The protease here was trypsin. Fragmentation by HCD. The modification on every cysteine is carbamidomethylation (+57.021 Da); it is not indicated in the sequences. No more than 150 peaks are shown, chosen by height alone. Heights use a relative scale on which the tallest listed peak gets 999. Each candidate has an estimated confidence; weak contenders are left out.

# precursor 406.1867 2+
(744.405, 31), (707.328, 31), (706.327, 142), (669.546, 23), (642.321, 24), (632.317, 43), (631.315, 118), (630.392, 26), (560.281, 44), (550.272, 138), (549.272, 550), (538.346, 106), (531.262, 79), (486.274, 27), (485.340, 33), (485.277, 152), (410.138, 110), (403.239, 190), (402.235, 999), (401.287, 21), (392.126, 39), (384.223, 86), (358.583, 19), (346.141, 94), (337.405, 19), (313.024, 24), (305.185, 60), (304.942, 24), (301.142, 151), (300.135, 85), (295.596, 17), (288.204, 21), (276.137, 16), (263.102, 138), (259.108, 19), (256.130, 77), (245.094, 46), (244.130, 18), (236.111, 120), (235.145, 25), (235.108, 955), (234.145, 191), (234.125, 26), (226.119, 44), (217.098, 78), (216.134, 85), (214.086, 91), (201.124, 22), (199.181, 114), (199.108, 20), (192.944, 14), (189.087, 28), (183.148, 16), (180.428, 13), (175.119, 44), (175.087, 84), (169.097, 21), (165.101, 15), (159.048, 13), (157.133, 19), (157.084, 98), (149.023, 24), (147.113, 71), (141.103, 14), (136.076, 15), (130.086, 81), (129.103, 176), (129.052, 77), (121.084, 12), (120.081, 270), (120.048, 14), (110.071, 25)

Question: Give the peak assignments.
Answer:
120.081,imm F
121.084,imm F+i
129.103,y1-H2O
130.086,y1-NH3
141.103,internal PA-CO
147.113,y1
169.097,internal PA
216.134,y2-H2O
234.145,y2
235.108,a2
236.111,a2+i
245.094,b2-H2O
256.130,internal PAS
263.102,b2
305.185,y3
346.141,b3-CH4SO
384.223,y4-H2O
392.126,b3-H2O
402.235,y4
403.239,y4+i
410.138,b3
531.262,y5-H2O
549.272,y5
550.272,y5+i

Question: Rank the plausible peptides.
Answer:
- DFM(ox)PASK - 0.99